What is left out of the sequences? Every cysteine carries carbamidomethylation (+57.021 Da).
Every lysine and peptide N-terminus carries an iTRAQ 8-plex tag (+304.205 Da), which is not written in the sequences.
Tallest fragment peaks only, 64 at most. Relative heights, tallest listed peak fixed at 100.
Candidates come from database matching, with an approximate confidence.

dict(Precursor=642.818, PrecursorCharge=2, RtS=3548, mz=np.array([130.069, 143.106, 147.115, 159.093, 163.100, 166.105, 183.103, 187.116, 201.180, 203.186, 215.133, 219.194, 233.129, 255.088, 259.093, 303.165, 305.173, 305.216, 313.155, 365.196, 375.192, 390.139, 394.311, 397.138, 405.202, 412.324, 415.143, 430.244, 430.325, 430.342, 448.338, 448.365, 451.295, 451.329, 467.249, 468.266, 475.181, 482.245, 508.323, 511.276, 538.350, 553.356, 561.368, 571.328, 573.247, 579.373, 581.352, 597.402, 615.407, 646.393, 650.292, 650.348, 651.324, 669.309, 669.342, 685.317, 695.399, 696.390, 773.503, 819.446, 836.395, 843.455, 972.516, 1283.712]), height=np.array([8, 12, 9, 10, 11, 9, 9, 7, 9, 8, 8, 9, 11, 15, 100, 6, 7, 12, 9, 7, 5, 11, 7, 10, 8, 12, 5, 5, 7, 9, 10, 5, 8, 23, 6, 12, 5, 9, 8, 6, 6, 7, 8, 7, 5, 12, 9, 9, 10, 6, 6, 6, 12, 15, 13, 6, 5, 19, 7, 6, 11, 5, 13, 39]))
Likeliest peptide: YLDFEFF, 90%
Elemental formula: C58[13C]7H85N10[15N]O16; Bonds covered: 4 of 6; Protein: non-specific serine/threonine protein kinase (Ahy_A04g017801, A0A445DC30); Residues: 749-755; Protein's organism: Arachis hypogaea
Fragment annotation: 313.16 y2; 553.36 a2; 581.35 b2; 696.39 b3; 843.46 b4; 972.52 b5

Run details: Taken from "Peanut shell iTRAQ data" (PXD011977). The sample was prepared from Arachis hypogaea. The sample: run type: fraction series; material: shell; extract: high-pH reversed-phase peptide fraction; itraq channels: mixed treatment conditions. Proteins were digested with trypsin. Measurements were performed with TripleTOF 5600 as the instrument.